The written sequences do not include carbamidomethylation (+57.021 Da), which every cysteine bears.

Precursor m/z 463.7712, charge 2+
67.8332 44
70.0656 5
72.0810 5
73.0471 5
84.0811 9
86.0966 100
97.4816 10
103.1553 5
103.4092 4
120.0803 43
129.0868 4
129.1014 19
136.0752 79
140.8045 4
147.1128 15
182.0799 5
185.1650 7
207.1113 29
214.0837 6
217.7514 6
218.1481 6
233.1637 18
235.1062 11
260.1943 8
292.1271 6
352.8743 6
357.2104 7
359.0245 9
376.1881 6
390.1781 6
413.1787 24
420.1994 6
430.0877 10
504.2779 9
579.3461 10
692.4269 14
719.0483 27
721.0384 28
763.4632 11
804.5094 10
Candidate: YALVGYLK
Probability correct: 99%
Modifications: none | Precursor mass error: +0.6 ppm | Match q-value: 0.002 | Source protein: DIRP domain-containing protein (GSPATT00029016001, A0BHG4) | Location: 352-359 | Neutral mass: 925.528 Da | Residues the ladder does not order: V4-G5
Assignments:
67.8332 44 ?
70.0656 5 ?
72.0810 5 V immonium
73.0471 5 ?
84.0811 9 K-NH3 immonium
86.0966 100 L/I immonium
97.4816 10 ?
103.1553 5 ?
103.4092 4 ?
120.0803 43 ?
129.0868 4 ?
129.1014 19 y1-H2O
136.0752 79 Y immonium
140.8045 4 ?
147.1128 15 y1
182.0799 5 ?
185.1650 7 ?
207.1113 29 a2
214.0837 6 ?
217.7514 6 ?
218.1481 6 ?
233.1637 18 ?
235.1062 11 b2
260.1943 8 y2
292.1271 6 ?
352.8743 6 ?
357.2104 7 ?
359.0245 9 ?
376.1881 6 ?
390.1781 6 ?
413.1787 24 ?
420.1994 6 ?
430.0877 10 ?
504.2779 9 b5
579.3461 10 y5
692.4269 14 y6
719.0483 27 ?
721.0384 28 ?
763.4632 11 y7
804.5094 10 ?

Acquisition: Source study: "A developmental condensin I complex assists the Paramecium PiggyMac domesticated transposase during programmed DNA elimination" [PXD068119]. Origin (species): Paramecium tetraurelia. Digestion of the proteins employed trypsin. Instrument of acquisition: timsTOF Pro 2.